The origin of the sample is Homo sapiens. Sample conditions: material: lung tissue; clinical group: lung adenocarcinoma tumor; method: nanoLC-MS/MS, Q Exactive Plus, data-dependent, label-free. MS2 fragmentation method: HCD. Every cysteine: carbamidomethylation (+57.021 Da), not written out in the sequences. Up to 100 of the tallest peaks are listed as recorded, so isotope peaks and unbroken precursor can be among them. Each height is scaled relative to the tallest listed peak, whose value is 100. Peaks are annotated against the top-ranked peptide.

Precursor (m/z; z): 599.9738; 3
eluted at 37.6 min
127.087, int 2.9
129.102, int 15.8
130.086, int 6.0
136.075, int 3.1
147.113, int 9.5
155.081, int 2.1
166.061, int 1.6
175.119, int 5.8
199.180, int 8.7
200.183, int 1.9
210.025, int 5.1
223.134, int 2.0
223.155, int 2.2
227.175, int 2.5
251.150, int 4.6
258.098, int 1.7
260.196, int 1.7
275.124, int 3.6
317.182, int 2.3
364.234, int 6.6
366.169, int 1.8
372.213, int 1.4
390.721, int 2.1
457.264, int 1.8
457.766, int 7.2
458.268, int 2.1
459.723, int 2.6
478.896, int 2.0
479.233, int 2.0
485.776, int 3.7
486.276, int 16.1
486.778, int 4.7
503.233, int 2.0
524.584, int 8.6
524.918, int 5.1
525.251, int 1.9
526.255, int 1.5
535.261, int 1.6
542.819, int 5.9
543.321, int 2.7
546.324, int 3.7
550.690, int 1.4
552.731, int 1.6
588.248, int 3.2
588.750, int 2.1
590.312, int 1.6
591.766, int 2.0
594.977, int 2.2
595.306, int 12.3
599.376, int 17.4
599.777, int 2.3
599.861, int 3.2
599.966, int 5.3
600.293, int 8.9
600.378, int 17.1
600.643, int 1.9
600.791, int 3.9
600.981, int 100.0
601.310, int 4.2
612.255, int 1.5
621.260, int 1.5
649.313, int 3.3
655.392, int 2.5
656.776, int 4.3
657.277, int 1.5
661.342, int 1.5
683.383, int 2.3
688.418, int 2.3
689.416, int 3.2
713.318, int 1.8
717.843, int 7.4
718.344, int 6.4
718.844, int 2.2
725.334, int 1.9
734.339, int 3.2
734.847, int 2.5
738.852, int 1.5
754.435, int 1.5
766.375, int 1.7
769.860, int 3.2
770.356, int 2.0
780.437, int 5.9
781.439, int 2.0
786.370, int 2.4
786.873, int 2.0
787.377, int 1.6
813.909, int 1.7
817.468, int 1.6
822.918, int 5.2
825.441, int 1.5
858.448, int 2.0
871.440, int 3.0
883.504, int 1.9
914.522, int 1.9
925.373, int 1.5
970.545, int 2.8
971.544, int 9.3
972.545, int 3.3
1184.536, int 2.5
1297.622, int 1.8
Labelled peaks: y1 +K (147.113) | y2 +L (260.196) | y5 +SQA (546.324) | y6 +H (683.383) | y7 +P (780.437) | y7++ (390.721) | y9++ +EC (535.261) | y10 +D (1184.536) | y11 +L (1297.622) | y11++ (649.313) | y12++ +H (717.843) | y12+++ (478.896) | y13++ +H (786.370) | y13+++ (524.584) | b2 +II (227.175) | b3 +H (364.234) | b4++ +H (251.150) | b7 +LDE (858.448) | b12++ (734.339) | b13++ +A (769.860) | y1-H2O (129.102) | y1-NH3 (130.086) | b12-H2O++ (725.334) | a2 (199.180) | int. HHLD (503.233) | a2 iso1 (200.183) | y12+++ iso1 (479.233) | y13+++ iso1 (524.918) | y13+++ iso2 (525.251) | y12++ iso1 (718.344) | y12++ iso2 (718.844) | b12++ iso1 (734.847) | b13++ iso1 (770.356) | y7 iso1 (781.439) | y13++ iso1 (786.873) | y13++ iso2 (787.377)
Proposed sequence: IIHHLDECPHSQALK
Confidence: very strong
Monoisotopic mass: 1796.8992 Da
Share of listed intensity explained: 30%
Protein: Anterior gradient protein 2 homolog (AGR2, O95994)
Residues the ladder does not order: S11-Q12